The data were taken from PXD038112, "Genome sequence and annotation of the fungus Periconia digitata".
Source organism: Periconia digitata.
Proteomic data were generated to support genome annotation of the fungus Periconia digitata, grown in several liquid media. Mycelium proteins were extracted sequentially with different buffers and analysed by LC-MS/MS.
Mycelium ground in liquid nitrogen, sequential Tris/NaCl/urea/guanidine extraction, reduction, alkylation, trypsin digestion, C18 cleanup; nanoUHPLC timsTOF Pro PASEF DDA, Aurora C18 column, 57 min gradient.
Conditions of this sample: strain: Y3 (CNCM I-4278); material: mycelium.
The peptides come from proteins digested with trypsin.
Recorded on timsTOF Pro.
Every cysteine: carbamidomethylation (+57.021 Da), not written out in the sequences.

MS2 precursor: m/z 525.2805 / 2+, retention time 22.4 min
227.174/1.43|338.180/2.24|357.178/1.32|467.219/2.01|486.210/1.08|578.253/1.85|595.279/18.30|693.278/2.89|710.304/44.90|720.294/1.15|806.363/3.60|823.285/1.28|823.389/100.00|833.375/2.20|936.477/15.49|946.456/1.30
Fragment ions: y2 = 338.18; y3 = 467.22; y4 = 595.28; y5 = 710.30; y6 = 823.39; y7 = 936.48; b2 = 227.17; y4-NH3 = 578.25; y5-NH3 = 693.28; y6-NH3 = 806.36
Matches:
1. LIIDQEYR: 0.99
Modifications: none
Precursor mass error: -8.4 ppm
Intensity explained: 96%
Bond coverage: 6 of 7
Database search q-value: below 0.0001
Protein match: Dihydrolipoyl dehydrogenase (PDIGIT_LOCUS8031, A0A9W4XRK9)
Residues: 339-346
Species: Periconia digitata
Observed mass: 1048.546 Da
Stretches of unproven order: Y7-R8